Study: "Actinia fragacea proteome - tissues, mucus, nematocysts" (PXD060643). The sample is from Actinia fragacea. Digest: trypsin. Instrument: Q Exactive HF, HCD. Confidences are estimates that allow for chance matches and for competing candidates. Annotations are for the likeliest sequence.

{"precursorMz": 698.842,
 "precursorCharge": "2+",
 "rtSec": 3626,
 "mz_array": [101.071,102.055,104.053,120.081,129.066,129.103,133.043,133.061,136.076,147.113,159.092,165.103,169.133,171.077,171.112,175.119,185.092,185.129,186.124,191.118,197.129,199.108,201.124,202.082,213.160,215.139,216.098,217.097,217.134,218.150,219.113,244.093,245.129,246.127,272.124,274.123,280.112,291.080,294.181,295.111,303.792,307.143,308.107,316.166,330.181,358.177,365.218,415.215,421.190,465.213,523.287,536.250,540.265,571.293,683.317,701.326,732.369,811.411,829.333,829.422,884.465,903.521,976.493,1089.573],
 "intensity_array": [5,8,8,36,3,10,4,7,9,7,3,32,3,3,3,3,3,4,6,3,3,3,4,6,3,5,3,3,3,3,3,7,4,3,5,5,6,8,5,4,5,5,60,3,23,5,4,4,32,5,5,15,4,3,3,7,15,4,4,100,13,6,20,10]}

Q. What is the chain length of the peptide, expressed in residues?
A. 12 amino acid residues.

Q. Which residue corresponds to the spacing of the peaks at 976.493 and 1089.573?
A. A difference of 113.080 is observed; it matches leucine or isoleucine (L/I), residue mass 113.084.

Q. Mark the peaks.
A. y1+ (147.113) | y2+ (307.143) | y4+ (465.213) | y5+ (536.250) | y7+ (732.369) | y8+ (829.422) | y8++ (415.215) | y9+ (976.493) | y10+ (1089.573) | b2+ (308.107) | b3+ (421.190) | y1-H2O+ (129.103) | y7-NH3++ (358.177) | y8-H2O+ (811.411) | a2+ (280.112) | internal-AG-CO (101.071) | internal-AG (129.066) | internal-PV-CO (169.133) | internal-VA (171.112) | internal-PV (197.129) | internal-FP-CO (217.134) | internal-FP (245.129) | internal-C(+57.02)L-CO (246.127) | internal-C(+57.02)L (274.123) | internal-PPV (294.181) | internal-PPVA (365.218) | internal-PPVAGT (523.287) | immonium F (120.081) | immonium C(cam) (133.043)

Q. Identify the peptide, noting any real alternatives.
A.
1) FC(+57.02)LFPPVAGTC(+57.02)K, probability 0.99

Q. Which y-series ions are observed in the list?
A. y1, y2, y4, y5, y7, y8, y9 and y10.

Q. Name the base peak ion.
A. The ion at m/z 829.422 is y8+, corresponding to the last 8 residues (PPVAGTCK), charge 1+.

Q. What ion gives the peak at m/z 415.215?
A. m/z 415.215 corresponds to y8++, i.e. the last 8 residues (PPVAGTCK), charge 2+.

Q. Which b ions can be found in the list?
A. b2 and b3.